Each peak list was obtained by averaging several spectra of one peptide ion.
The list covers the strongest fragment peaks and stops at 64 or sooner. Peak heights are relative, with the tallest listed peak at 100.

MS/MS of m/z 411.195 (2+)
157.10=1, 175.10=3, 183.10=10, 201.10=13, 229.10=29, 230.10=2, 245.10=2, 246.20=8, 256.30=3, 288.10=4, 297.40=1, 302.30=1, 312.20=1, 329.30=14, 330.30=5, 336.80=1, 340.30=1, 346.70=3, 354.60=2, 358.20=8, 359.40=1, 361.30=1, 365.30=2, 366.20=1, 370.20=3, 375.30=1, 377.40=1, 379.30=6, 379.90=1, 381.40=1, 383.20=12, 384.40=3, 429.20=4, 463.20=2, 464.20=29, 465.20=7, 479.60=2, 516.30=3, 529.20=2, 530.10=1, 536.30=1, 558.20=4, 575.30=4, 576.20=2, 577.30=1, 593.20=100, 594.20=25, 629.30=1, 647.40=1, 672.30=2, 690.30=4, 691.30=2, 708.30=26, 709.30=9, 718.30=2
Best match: LDEAM(ox)AR (prob. 99%)
Modifications: oxidation on M5; Calculated mass: 820.3749 Da; Intensity explained: 72%; Bond coverage: 6 of 6; Source protein: Phage shock protein A (pspA, P0AFM6); Position in protein: 161-167; Species: Escherichia coli
Matched peaks: y5 593.20, y4 464.20, b2 229.10, y6 708.30, y5 isotope 594.20, a2 201.10, y6 isotope 709.30, b3 358.20, y2 246.20, y4 isotope 465.20, b5-H2O 558.20, y5-H2O 575.30, y6-H2O 690.30, b4 429.20, y1 175.10, b3 isotope 359.40

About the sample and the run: The material is from Escherichia coli. The fragments were produced by CID. MS2 resolution: low (0.5 m/z tolerance).